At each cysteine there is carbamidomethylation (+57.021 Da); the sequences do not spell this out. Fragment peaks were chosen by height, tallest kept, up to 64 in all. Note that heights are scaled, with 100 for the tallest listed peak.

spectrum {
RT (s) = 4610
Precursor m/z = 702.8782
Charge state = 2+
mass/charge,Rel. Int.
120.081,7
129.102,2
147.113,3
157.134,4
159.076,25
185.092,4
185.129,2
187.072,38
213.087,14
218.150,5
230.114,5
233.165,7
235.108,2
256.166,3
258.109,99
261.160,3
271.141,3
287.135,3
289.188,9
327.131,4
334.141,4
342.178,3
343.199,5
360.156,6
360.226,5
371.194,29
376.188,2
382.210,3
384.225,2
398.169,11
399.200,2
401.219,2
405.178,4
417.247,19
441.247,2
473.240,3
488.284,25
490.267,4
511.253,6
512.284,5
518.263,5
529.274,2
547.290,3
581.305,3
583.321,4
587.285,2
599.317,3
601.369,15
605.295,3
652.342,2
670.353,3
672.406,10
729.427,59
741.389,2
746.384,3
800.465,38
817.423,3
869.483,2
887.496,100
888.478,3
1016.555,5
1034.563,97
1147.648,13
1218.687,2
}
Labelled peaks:
m/z 887.50: y11
m/z 258.11: b3
m/z 1034.56: y12
m/z 729.43: y9
m/z 187.07: b2
m/z 800.47: y10
m/z 371.19: b4
m/z 159.08: a2
m/z 488.28: y6
m/z 417.25: y5
m/z 601.37: y7
m/z 1147.65: y13
m/z 672.41: y8
m/z 289.19: y3
m/z 233.17: LF-CO internal
m/z 120.08: imm(F)
m/z 218.15: y2
m/z 360.23: y4
m/z 1016.56: y12-H2O
m/z 230.11: a3
m/z 518.26: b5
m/z 343.20: y4-NH3
m/z 157.13: AL-CO internal
m/z 490.27: a5
m/z 147.11: y1
m/z 271.14: AGAA internal
m/z 261.16: LF internal
m/z 605.30: b6
m/z 287.14: SAGA internal
m/z 256.17: AAL internal
m/z 185.13: AL internal
m/z 869.48: y11-H2O
m/z 587.29: b6-H2O
m/z 235.11: FS internal
m/z 129.10: y1-H2O
m/z 1218.69: y14
Proposed peptides:
* DAALFSAGAIAGAAAK - near certain, 99%
Modifications: none
Molecular formula: C62H101N17O20
Mass error: +0.7 ppm
Bond coverage: 14 of 15
Protein match: Uncharacterized protein (KIW84_034204, A0A9D4Y2V5)
Position in protein: 108-123
Taxon: Pisum sativum
Precursor neutral mass: 1403.742 Da

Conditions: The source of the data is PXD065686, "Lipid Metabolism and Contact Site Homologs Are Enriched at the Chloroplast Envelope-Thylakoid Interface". Taxon: Lathyrus oleraceus. Experimental condition: material: chloroplast membrane fraction; extract: sucrose gradient membrane fraction, in-gel tryptic digest. Digestion of the proteins employed trypsin. MS/MS acquired on Orbitrap Eclipse.